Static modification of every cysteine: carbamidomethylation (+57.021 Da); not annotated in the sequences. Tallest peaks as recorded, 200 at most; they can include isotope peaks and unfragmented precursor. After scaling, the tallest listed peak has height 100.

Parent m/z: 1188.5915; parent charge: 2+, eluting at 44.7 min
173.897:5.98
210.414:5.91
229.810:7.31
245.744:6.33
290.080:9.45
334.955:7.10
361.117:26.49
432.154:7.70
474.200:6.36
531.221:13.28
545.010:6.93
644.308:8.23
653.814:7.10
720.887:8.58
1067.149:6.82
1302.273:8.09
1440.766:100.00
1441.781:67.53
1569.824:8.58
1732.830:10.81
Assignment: AVCEAIYEPPQENTLTSLNVK, 60%
Measured neutral mass: 2375.168 Da
Fragment assignments: 290.080 int(CE), 361.117 int(CEA), 474.200 int(CEAI), 531.221 b5, 644.308 b6, 720.887 y13(2+), 1440.766 y13, 1441.781 y13 isotope, 1569.824 y14

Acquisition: The sample analysed here came from Toxoplasma gondii GT1. Proteins were cut into peptides with trypsin. Recorded on Q Exactive Plus.